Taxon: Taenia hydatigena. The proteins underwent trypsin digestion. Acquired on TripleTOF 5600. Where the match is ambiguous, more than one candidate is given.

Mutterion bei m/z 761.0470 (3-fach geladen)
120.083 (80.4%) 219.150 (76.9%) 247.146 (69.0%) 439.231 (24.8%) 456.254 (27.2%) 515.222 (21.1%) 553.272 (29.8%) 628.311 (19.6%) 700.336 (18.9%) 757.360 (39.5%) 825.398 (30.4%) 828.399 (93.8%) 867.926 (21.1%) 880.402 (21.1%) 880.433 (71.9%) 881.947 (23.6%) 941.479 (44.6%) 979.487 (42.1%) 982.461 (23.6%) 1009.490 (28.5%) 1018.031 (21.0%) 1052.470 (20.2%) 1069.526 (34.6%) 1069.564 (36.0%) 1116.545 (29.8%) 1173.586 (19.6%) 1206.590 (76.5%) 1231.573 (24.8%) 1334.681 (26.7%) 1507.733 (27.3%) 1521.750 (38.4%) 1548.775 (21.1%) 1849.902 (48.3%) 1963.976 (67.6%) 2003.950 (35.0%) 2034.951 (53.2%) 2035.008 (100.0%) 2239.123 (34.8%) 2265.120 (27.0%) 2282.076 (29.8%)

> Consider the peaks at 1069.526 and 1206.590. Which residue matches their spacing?
The distance between the peaks is 137.064, which fits the residue mass of histidine (H), 137.059.

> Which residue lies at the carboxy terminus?
It is arginine (R).

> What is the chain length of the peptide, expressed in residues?
Length: 20 residues.

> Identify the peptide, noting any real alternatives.
VFANSLTDVQHQLAGFNTYR
Estimated probability: 0.99

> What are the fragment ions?
2035.01: y18
828.40: y7
120.08: imm F
219.15: a2
1206.59: y10
247.15: b2
1963.98: y17
1849.90: y16
941.48: y8
757.36: y6
1069.53: y9
825.40: y14^2
553.27: y4
1009.49: y18-17^2
1507.73: b14-17
1334.68: y11
439.23: y3
881.95: y15^2
1548.78: y13
700.34: y5

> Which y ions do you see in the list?
y3, y4, y5, y6, y7, y8, y9, y10, y11, y13, y14, y15, y16, y17 and y18.